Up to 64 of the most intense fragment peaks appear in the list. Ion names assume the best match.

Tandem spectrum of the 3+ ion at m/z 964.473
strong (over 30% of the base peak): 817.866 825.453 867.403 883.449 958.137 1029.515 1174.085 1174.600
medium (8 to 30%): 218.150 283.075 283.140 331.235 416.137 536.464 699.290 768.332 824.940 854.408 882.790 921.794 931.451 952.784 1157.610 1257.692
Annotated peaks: y2 +AK (218.150) | y3 +I (331.235) | y10 (1029.515) | y11 +K (1157.610) | y16^2 (824.940) | y23^2 (1174.085) | b4 (416.137) | b15^2 (768.332) | b16^2 +V (817.866) | b17^2 +V (867.403) | b18^2 +K (931.451) | precursor-H2O^3 (958.137)
ID: EDGNKPGKEDGN[+0.9840]GVHVVKPGDTVNDIAK at M+1 (highly likely)
Elemental formula: C121H196N36O46; Calculated monoisotopic mass: 2889.4104 Da; Explained intensity: 55%; Bonds covered: 9 of 27; Precursor neutral mass: 2890.397 Da (M+1 peak)

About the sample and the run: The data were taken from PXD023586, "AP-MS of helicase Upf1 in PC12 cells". Origin (species): Rattus norvegicus. Affinity purification mass spectrometry identified proteins co-immunoprecipitating with the RNA helicase Upf1 in rat PC12 cells, to find partners with endonuclease activity involved in 3' UTR cleavage of axonal transcripts. Each run holds a Upf1 IP (heavy 18O) mixed with a control IgG IP (light 16O). Cells were naive or NGF-differentiated, with three biological IP replicates and two injections each. Conditions of this sample: strain: PC12; material: cells; treatment: none (naive); extract: immunoprecipitate, on-bead tryptic digest; mixed pair: Upf1 IP (heavy 18O) and IgG control IP (light 16O). Cleaved with trypsin. Instrument = Q Exactive; fragmentation = HCD.